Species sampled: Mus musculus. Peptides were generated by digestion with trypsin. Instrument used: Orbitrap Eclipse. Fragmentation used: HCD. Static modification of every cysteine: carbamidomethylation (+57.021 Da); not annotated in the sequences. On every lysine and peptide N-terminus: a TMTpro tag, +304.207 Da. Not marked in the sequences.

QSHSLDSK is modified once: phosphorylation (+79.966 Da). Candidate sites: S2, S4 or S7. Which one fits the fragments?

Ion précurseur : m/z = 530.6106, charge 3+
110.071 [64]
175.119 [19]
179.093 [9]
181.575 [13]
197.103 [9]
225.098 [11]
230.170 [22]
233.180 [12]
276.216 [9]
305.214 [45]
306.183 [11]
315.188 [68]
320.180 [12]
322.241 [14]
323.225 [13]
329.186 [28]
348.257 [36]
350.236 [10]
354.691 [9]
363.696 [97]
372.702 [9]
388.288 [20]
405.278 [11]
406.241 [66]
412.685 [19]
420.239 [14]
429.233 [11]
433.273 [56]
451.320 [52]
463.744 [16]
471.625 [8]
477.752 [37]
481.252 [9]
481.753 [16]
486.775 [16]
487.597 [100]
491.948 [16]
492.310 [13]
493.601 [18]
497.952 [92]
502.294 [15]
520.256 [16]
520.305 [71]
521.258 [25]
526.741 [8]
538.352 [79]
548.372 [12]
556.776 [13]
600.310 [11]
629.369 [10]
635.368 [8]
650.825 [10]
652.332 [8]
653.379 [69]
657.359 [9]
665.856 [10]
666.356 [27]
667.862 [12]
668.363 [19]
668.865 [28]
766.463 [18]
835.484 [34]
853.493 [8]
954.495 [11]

S4, not S2, is consistent with b3²⁺ at 329.186, b2 at 520.305 and b3 at 657.359. With the modification on S4 there is a fit to b4²⁺ at 412.685, y2 at 538.352 and y3 at 653.379; with it on S7 there is not. So it is S4: QSHS[Phospho]LDSK.

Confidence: secure, 99%
Labelled peaks: 110.07 -> imm. H, 197.10 -> int(SH-CO), 225.10 -> int(SH), 305.21 -> tag ion, 320.18 -> b3-H2O²⁺, 329.19 -> b3²⁺, 363.70 -> b4-H3PO4²⁺, 405.28 -> a1, 412.69 -> b4²⁺, 420.24 -> b5-H3PO4²⁺, 433.27 -> b1, 451.32 -> y1, 477.75 -> b6-H3PO4²⁺, 486.78 -> y6-H3PO4²⁺, 492.31 -> a2, 497.95 -> prec-H3PO4³⁺, 502.29 -> b2-H2O, 520.31 -> b2, 526.74 -> b6²⁺, 538.35 -> y2, 629.37 -> a3, 635.37 -> y3-H2O, 653.38 -> y3, 657.36 -> b3, 766.46 -> y4, 835.48 -> y5-H3PO4, 954.50 -> b6-H3PO4